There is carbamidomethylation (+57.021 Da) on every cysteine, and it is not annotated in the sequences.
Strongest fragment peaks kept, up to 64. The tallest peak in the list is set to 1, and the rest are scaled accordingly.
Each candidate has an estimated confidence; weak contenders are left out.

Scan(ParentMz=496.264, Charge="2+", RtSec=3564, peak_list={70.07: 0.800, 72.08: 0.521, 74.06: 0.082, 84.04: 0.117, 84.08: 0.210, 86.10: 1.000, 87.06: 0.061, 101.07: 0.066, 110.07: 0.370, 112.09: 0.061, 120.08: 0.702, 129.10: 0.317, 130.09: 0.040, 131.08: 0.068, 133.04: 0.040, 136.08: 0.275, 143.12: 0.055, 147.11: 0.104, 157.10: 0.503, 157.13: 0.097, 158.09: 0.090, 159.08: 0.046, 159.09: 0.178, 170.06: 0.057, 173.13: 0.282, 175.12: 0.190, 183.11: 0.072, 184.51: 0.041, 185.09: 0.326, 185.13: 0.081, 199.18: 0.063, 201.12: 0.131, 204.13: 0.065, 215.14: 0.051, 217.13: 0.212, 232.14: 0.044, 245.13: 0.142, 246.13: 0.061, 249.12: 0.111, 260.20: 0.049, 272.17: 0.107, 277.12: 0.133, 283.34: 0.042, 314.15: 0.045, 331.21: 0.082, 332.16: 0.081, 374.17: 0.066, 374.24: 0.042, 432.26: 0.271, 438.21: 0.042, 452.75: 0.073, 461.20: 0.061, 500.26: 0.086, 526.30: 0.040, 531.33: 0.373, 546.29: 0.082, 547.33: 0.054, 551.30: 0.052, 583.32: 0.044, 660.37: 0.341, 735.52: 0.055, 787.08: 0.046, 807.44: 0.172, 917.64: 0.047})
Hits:
* SPFEVTVGR (prob. 99%)
Modified residues: none | Formula: C44H70N12O14 | Share of listed intensity explained: 60% | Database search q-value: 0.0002 | Neutral mass: 990.513 Da | Order not shown by the fragments: none
Fragment annotation: {"175.12": "y1", "232.14": "y2", "331.21": "y3", "432.26": "y4", "531.33": "y5", "660.37": "y6", "807.44": "y7", "452.75": "y8^2", "185.09": "b2", "332.16": "b3", "461.20": "b4", "158.09": "y1-NH3", "314.15": "b3-H2O", "157.10": "a2", "173.13": "VT-CO internal", "183.11": "VT-H2O internal", "201.12": "VT internal", "217.13": "PF-CO internal", "245.13": "PF internal", "249.12": "FE-CO internal", "277.12": "FE internal", "374.17": "PFE internal", "70.07": "imm(P)", "72.08": "imm(V)", "74.06": "imm(T)", "84.04": "imm(E-H2O)", "112.09": "imm(R-NH3)", "120.08": "imm(F)"}

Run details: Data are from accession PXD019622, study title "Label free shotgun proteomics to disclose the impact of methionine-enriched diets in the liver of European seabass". The sample comes from Dicentrarchus labrax. Sample conditions: material: liver; time: 85 days of feeding. The proteins underwent trypsin digestion. Spectra from Q Exactive.